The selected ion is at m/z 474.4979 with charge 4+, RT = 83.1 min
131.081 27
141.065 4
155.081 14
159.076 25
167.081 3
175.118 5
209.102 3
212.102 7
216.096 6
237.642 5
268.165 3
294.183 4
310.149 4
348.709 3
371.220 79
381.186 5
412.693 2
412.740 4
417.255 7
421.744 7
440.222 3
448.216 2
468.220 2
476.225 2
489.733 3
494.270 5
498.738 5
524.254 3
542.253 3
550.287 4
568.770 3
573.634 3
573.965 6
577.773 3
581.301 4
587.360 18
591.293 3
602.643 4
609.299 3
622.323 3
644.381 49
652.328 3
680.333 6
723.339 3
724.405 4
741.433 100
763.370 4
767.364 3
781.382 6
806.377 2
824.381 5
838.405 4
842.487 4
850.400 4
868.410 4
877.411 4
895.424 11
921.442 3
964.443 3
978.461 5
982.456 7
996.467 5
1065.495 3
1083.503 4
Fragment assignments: [(131.081, "a2"), (141.065, "b2-H2O"), (155.081, "int(PG)"), (159.076, "b2"), (175.118, "y1"), (209.102, "int(AH)"), (212.102, "b3-H2O"), (216.096, "int(TN)"), (237.642, "y4++"), (268.165, "int(PGL)"), (294.183, "y5++"), (310.149, "int(TAH)"), (371.220, "y7++"), (381.186, "int(ATAH)"), (412.740, "y8-H2O++"), (417.255, "y3"), (421.744, "y8++"), (568.770, "b12-H2O++"), (577.773, "b12++"), (587.360, "y5"), (622.323, "y12++"), (644.381, "y6"), (724.405, "y7-NH3"), (741.433, "y7"), (838.405, "b9"), (842.487, "y8"), (921.442, "b10-H2O")]
Top candidate: ASATAHIGETNTPGLGGK(cam)R
Confidence in the match: 70%
Measured neutral mass: 1893.962 Da

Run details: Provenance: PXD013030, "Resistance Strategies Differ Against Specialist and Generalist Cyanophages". The sample: organism: Synechococcus; treatment: cyanophage infection. The protein sample was treated with trypsin for digestion. Instrument and fragmentation method: Q Exactive, HCD.